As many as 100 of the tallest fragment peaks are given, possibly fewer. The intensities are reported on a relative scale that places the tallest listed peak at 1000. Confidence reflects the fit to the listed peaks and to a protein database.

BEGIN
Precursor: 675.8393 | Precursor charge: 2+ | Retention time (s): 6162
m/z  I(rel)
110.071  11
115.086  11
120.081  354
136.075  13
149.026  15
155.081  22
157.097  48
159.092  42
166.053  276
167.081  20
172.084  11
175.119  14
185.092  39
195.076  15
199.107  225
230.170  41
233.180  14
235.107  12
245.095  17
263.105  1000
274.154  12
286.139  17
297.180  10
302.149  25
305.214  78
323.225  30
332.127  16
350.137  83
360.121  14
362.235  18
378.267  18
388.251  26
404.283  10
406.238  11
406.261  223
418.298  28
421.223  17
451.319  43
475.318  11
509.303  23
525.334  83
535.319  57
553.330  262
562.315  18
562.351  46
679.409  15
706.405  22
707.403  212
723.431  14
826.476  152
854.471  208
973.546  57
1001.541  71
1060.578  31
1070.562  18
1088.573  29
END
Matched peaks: 166.053 y(1), 263.105 y(2), 350.137 y(3), 406.261 b(1), 553.330 b(2), 707.403 b(4), 854.471 b(5), 1001.541 b(6), 1088.573 b(7), 199.107 y(2)-CH4SO, 245.095 y(2)-H2O, 286.139 y(3)-CH4SO, 332.127 y(3)-H2O, 535.319 b(2)-H2O, 1070.562 b(7)-H2O, 378.267 a(1), 525.334 a(2), 679.409 a(4), 826.476 a(5), 973.546 a(6), 1060.578 a(7), 155.081 int. PG, 157.097 int. SP-CO, 167.081 int. SP-H2O, 185.092 int. SP, 235.107 int. FS, 302.149 int. FPG, 120.081 immonium F, 305.214 tag ion
Rank 1: (tmtpro)-TFPGFFSPM(ox)
Reliability: high
Molecular formula: C59[13C]7H92N10[15N]2O16S
Calculated mass: 1349.6651 Da
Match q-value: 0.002
Cleavage: one end was not made by the enzyme

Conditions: Species sampled: Homo sapiens. Proteins were proteolysed with trypsin. Peptides were fragmented with HCD and the spectra were recorded on Orbitrap Exploris 480.